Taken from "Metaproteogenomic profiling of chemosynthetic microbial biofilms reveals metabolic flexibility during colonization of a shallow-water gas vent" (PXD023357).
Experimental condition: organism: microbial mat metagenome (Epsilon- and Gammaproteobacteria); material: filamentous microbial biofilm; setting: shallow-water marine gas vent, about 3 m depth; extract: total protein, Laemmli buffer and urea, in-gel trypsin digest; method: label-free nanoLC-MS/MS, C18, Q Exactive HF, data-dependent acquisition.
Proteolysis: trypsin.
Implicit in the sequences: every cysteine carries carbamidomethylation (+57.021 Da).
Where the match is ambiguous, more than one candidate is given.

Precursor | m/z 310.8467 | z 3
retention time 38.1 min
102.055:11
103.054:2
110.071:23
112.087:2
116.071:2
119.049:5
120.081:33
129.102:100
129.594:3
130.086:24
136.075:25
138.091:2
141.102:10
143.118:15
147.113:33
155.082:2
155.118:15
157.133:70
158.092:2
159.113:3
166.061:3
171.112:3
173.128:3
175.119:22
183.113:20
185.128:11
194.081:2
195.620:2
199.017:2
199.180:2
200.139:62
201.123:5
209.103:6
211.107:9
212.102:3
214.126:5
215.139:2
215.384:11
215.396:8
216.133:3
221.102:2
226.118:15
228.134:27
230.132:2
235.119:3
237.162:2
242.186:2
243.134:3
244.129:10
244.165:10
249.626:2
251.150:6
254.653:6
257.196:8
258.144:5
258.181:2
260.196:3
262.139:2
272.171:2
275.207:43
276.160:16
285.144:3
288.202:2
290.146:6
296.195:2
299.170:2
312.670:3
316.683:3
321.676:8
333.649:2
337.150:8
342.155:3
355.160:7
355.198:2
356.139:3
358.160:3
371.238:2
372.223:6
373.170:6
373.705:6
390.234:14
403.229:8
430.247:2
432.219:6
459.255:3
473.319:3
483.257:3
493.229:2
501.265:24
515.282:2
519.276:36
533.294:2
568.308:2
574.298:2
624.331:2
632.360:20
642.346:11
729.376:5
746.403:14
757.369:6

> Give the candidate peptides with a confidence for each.
ALNIEDKK (near certain, 99%)

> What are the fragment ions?
E immonium 102.055
y1-18 129.102
y2-17^2 129.594
y1-17 130.086
y1 147.113
a2 157.133
b2 185.128
y3^2 195.620
y2-18 257.196
y2-17 258.181
y2 275.207
b3 299.170
y5^2 316.683
int EDK-18 355.160
int IED 358.160
y3-18 372.223
int EDK 373.170
y6^2 373.705
y3 390.234
y7^2 430.247
y4-18 501.265
y4 519.276
y5 632.360
y6-17 729.376
y6 746.403

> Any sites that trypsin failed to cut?
1 in total, after K7.

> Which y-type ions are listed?
y1, y2, y3, y4, y5, y6 and y7.

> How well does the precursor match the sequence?
+0.1 ppm, based on a calculated m/z of 310.8467.